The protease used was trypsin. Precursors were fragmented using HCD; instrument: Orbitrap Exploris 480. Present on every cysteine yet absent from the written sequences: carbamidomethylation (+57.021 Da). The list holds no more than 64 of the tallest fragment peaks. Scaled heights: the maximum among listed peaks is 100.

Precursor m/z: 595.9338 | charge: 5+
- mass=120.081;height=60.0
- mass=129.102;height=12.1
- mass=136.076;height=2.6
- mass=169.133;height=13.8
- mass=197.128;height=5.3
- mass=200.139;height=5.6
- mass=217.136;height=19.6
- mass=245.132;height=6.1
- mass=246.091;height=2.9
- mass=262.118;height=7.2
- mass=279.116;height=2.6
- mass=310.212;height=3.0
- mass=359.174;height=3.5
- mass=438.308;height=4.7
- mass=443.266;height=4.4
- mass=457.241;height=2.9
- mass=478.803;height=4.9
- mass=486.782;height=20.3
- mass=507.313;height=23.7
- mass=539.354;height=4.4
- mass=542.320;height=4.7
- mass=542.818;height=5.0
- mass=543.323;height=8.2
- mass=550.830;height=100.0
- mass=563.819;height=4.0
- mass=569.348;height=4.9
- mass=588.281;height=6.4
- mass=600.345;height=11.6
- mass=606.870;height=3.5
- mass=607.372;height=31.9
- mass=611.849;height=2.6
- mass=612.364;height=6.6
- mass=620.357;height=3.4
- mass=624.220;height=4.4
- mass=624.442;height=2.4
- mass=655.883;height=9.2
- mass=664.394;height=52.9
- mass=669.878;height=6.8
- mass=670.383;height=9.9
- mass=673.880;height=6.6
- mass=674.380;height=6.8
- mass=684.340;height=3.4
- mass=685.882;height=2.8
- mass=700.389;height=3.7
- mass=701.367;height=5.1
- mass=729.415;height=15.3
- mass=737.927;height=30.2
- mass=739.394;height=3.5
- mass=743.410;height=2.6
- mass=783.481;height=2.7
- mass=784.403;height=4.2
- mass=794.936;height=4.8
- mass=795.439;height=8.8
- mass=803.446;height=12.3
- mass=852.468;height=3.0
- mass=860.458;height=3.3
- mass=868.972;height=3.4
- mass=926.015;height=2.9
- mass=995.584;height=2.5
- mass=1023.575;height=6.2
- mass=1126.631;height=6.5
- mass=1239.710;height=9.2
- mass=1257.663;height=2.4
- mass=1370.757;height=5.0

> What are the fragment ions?
120.081 (imm(F)); 129.102 (y1-H2O); 169.133 (int PV-CO); 197.128 (int PV); 217.136 (a2); 245.132 (b2); 246.091 (int MN); 262.118 (int FN); 279.116 (int MF); 310.212 (int PVL); 359.174 (b3); 438.308 (int KPVL); 443.266 (y12^3); 457.241 (b8-NH3^2); 478.803 (y8^2); 507.313 (y9^2); 542.320 (y10-NH3^2); 542.818 (y10-NH3^2 M+1); 550.830 (y10^2); 563.819 (b10^2); 588.281 (b5); 607.372 (y11^2); 611.849 (b11-NH3^2); 620.357 (b11^2); 655.883 (y12-NH3^2); 664.394 (y12^2); 684.340 (b6-NH3); 685.882 (b12^2); 701.367 (b6); 729.415 (y13-NH3^2); 737.927 (y13^2); 784.403 (b7-H2O); 794.936 (y14-NH3^2); 795.439 (y14-NH3^2 M+1); 803.446 (y14^2); 860.458 (y15-NH3^2); 868.972 (y15^2); 1023.575 (y18^2); 1126.631 (b10); 1239.710 (b11); 1370.757 (b12)

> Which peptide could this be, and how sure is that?
IMNTQLTKPVLMMFNISGPIRSVTRK, probability 99%

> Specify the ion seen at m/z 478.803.
m/z 478.803 is due to y8^2, that is, the last 8 residues (PIRSVTRK), charge 2+.

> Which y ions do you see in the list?
y8, y9, y10, y11, y12, y13, y14, y15 and y18.